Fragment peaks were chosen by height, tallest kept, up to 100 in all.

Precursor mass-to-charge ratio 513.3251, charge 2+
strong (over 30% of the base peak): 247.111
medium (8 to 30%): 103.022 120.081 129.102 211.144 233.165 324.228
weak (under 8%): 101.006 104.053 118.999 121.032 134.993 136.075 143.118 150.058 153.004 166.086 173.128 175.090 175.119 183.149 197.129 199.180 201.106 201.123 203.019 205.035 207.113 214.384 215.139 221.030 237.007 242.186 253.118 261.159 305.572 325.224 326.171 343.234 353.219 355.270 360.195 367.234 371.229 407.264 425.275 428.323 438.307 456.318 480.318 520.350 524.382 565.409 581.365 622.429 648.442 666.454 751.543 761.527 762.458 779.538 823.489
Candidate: LKTIPIIPM
Confidence: near certain, 99%
Calculated mass: 1024.6355 Da
Precursor error: +0.2 ppm
Intensity explained: 59%
Bonds covered: 6 of 8
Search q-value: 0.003
Protein: Osteomodulin (Omd, O35103)
Measured neutral mass: 1024.636 Da
Annotation:
* 150.06 = y1
* 247.11 = y2
* 360.20 = y3
* 242.19 = b2
* 343.23 = b3
* 456.32 = b4
* 666.45 = b6
* 779.54 = b7
* 325.22 = b3-H2O
* 438.31 = b4-H2O
* 648.44 = b6-H2O
* 761.53 = b7-H2O
* 428.32 = a4
* 751.54 = a7
* 183.15 = internal IP-CO
* 197.13 = internal TI-H2O
* 211.14 = internal IP
* 215.14 = internal TI
* 324.23 = internal IPI
* 425.28 = internal TIPI
* 104.05 = immonium M

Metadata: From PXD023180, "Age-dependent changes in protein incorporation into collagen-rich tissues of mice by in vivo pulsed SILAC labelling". Sampled organism(s): Mus musculus. Male mice were fed a heavy-lysine SILAC diet for 3-week pulses at different ages (weaning to 7 weeks, with or without a 3-week light chase; 12–15 weeks; 42–45 weeks). The study measured new protein incorporation into cartilage, bone, skin and plasma to follow proteome turnover during skeletal growth and ageing. Experimental condition: treatment: pulsed SILAC heavy lysine diet. For digestion, trypsin was used. Fragmentation | HCD.